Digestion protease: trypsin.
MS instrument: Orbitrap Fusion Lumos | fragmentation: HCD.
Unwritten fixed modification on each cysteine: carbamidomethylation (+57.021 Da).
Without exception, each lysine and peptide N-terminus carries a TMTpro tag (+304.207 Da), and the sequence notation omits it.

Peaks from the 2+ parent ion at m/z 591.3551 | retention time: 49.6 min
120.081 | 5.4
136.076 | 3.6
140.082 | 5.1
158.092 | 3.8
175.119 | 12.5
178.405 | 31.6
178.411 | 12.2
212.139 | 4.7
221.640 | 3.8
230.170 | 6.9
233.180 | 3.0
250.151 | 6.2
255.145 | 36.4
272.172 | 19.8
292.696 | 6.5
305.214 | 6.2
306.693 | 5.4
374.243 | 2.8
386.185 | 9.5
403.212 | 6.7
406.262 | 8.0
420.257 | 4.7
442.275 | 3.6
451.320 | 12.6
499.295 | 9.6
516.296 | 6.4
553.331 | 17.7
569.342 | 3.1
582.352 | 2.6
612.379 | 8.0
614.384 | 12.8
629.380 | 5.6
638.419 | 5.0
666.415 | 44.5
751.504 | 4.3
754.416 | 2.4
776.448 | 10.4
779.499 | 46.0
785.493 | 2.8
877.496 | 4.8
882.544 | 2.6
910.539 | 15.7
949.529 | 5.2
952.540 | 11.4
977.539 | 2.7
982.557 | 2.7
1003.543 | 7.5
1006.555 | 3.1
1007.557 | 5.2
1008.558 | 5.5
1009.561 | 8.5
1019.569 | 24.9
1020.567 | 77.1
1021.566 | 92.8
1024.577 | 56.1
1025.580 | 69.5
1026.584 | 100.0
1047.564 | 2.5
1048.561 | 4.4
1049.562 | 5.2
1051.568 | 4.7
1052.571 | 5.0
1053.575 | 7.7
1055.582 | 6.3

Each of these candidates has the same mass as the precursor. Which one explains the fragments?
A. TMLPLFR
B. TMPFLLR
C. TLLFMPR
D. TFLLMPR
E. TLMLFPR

Candidate D: TFLLMPR. Number of matched b and y ions: 3 for A, 3 for B, 7 for C, 11 for D and 5 for E.

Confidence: 0.99
Peaks accounted for: b4 (779.499) | b3 (666.415) | y2-NH3 (255.145) | y2 (272.172) | b2 (553.331) | b5 (910.539) | y1 (175.119) | y6 (776.448) | y3-NH3 (386.185) | b1 (406.262) | y3 (403.212) | y4 (516.296) | intact tag (305.214) | y5 (629.380) | F immonium (120.081) | a3 (638.419) | a4 (751.504) | y1-NH3 (158.092) | int(FLL) (374.243) | a5 (882.544) | prec-H2O++ (582.352)